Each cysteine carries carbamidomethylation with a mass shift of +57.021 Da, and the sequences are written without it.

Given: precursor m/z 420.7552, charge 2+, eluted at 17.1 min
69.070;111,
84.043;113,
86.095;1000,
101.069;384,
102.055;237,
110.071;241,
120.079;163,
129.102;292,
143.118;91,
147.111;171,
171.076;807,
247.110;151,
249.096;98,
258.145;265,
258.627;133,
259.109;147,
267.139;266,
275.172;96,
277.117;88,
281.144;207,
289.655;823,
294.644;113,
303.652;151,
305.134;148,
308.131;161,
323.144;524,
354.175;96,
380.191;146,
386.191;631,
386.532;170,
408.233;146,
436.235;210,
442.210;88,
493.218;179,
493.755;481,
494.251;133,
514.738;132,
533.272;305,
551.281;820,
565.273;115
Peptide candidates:
1) VHIGTVSK | possible
Annotated peaks:
- imm(L/I), 86.095
- imm(H), 110.071
- y1-H2O, 129.102
- y1, 147.111

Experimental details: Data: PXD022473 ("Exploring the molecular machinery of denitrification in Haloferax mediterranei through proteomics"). Sampled organism(s): Haloferax mediterranei ATCC 33500. The sample: strain: R-4 (ATCC 33500); material: membrane fraction (detergent micelles); genotype: wild type; treatment: anaerobic with 50 mM nitrate (denitrifying); time: 6 days anaerobic incubation; medium: 20% salt water with 0.5% yeast extract; extract: Triton X-100 solubilised membrane proteins; method: reversed-phase peptide LC, positive ESI QTOF, Auto MS/MS. The digestion used trypsin. Which fragmentation method? CID.